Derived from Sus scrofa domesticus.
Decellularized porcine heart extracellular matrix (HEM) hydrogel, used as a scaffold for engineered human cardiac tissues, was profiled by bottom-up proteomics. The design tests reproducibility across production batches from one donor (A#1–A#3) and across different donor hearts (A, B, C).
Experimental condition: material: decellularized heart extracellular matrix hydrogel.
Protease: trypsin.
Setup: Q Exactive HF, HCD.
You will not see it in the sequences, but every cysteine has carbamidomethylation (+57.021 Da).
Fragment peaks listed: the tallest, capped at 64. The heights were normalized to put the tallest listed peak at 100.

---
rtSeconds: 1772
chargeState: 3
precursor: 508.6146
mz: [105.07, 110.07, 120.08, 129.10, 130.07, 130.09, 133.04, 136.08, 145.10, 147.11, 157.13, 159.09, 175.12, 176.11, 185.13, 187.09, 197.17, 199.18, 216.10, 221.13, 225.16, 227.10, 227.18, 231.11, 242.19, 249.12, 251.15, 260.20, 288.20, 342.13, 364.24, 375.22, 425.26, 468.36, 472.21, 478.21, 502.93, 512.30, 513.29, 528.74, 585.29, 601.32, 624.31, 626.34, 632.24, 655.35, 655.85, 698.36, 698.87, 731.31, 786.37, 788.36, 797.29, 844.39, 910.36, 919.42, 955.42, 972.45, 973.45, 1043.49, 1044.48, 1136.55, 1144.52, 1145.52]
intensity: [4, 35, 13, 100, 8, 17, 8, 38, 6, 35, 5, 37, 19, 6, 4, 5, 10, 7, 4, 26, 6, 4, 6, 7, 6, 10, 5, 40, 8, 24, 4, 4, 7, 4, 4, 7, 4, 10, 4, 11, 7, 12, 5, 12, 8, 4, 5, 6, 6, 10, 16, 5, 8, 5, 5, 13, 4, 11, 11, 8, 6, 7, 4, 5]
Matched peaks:
- y1 +K, 147.11
- y2 +I, 260.20
- y3 +D, 375.22
- y5 +PE, 601.32
- y8 +GCT, 919.42
- y9(2+) +H, 528.74
- y10(2+) +I, 585.29
- y12(2+) +LI, 698.36
- b2 +KL, 242.19
- b4 +II, 468.36
- y1-18, 129.10
- y1-17, 130.09
- y7-18, 844.39
- b2-17, 225.16
- b11-17(2+), 624.31
- p-17(3+), 502.93
- int. PED, 342.13
- int. IIH, 364.24
- H immonium, 110.07
- C(cam) immonium, 133.04
- y12(2+)+i, 698.87
Peptide call: KLIIHGCTPEDIK - 99%
Elemental formula: C67H114N18O20S | Monoisotopic mass: 1522.8177 Da | Mass error: +2.8 ppm | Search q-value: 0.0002 | Stretches of unproven order: G6-T8, P9-E10
Apparently also in the isolation window: KTFTAWCNSHLR [z=3] - y1 175.12, y2 288.20, y3 425.26, y4 512.30, y5 626.34, y6 786.37, y7 972.45, y8 1043.49